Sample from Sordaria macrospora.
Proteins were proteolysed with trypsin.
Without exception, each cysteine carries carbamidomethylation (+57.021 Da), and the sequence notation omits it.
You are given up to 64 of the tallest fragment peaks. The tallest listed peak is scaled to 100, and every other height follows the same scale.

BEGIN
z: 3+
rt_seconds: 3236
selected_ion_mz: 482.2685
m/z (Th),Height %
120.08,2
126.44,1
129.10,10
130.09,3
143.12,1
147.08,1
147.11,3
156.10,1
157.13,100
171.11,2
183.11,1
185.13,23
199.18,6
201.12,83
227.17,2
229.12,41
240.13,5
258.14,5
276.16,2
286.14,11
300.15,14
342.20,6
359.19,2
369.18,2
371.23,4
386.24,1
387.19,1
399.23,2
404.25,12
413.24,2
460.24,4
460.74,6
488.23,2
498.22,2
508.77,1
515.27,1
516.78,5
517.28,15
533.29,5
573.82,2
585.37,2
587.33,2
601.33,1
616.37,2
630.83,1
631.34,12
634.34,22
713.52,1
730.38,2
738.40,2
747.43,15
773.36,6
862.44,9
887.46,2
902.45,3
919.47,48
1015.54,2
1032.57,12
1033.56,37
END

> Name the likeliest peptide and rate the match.
AIDILGDITEKEK 99%

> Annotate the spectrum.
129.10 (y1-H2O) | 130.09 (y1-NH3) | 143.12 (internal LG-CO) | 147.11 (y1) | 157.13 (a2) | 171.11 (internal LG) | 185.13 (b2) | 199.18 (internal IL-CO) | 201.12 (internal ID-CO) | 227.17 (internal IL) | 229.12 (internal ID) | 258.14 (y2-H2O) | 276.16 (y2) | 286.14 (internal LGD) | 300.15 (b3) | 342.20 (internal IDI) | 359.19 (internal TEK) | 369.18 (internal EKE-H2O) | 386.24 (y3-H2O) | 387.19 (internal EKE) | 399.23 (internal DILG) | 404.25 (y3) | 413.24 (b4) | 460.24 (y8²⁺) | 488.23 (internal TEKE) | 516.78 (y9²⁺) | 533.29 (y4) | 634.34 (y5) | 747.43 (y6) | 902.45 (y8-NH3) | 919.47 (y8)

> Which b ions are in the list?
b2, b3 and b4.